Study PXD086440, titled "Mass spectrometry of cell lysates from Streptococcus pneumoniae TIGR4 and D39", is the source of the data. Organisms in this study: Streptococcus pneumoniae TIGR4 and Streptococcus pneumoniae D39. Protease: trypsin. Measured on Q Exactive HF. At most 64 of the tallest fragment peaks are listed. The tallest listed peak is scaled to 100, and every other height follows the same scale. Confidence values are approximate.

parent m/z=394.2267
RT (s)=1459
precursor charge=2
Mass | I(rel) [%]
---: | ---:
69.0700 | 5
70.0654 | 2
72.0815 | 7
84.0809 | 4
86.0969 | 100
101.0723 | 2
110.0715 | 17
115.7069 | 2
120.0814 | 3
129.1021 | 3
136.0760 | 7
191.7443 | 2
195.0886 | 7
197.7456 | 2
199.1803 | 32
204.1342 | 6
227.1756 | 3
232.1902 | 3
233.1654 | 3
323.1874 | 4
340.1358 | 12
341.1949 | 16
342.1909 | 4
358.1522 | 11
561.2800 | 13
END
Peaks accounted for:
immonium K-NH3: 84.0809
immonium L/I: 86.0969
immonium H: 110.0715
y1-H2O: 129.1021
immonium Y: 136.0760
int HG: 195.0886
a2: 199.1803
y2: 204.1342
b2: 227.1756
y3: 341.1949
int GYH: 358.1522
y5: 561.2800
Likeliest peptide: IIGYHGK
P(correct): 90%
Calculated monoisotopic mass: 786.4388 Da | Intensity explained: 81% | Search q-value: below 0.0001 | Source protein: RNA-binding protein KhpB (kphB, A0A0H2ZPS7) | Protein's organism: Streptococcus pneumoniae | Order not fixed by the main ion series: G3-Y4, G6-K7